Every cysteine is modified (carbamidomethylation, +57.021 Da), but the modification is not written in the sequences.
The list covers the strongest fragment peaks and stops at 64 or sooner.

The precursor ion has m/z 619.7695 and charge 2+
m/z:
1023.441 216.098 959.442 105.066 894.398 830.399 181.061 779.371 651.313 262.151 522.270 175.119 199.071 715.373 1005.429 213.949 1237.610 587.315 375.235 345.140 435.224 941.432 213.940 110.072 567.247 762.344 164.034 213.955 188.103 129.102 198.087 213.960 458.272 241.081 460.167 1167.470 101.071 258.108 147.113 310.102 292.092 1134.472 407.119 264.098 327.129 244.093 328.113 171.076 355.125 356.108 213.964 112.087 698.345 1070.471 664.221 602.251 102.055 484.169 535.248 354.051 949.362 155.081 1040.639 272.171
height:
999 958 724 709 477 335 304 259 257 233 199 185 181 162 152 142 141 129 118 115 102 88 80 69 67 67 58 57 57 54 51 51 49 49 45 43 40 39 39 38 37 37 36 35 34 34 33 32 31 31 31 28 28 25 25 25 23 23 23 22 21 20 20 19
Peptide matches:
#1 SQEDQEM(+15.99)LSR (near certain)
Molecular formula: C47H79N15O22S
Monoisotopic mass: 1237.5245 Da
Precursor mass error: -0.0 ppm
Explained intensity: 71%
Bonds covered: 8 of 9
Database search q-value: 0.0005
Species: Homo sapiens
Precursor neutral mass: 1237.524 Da
Identified fragments: 101.07 -> imm(Q) | 102.06 -> imm(E) | 112.09 -> imm(R-NH3) | 175.12 -> y1 | 188.10 -> a2 | 198.09 -> b2-H2O | 199.07 -> b2-NH3 | 216.10 -> b2 | 244.09 -> int DQ | 258.11 -> int QE | 262.15 -> y2 | 327.13 -> b3-H2O | 328.11 -> b3-NH3 | 345.14 -> b3 | 375.24 -> y3 | 458.27 -> y4-CH4SO | 460.17 -> b4 | 522.27 -> y4 | 567.25 -> y9-H2O 2+ | 587.32 -> y5-CH4SO | 651.31 -> y5 | 715.37 -> y6-CH4SO | 762.34 -> y6-NH3 | 779.37 -> y6 | 830.40 -> y7-CH4SO | 894.40 -> y7 | 959.44 -> y8-CH4SO | 1005.43 -> y8-H2O | 1023.44 -> y8 | 1134.47 -> y9-NH3

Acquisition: Origin (species): Homo sapiens. Recorded for this sample: strain: U2OS; material: cell lysate pull-down (bound fraction); extract: nanotrap immunoprecipitation. Proteolysis: trypsin. Instrument used: Q Exactive HF. The software merged each recognised isotope cluster into one peak at charge 1.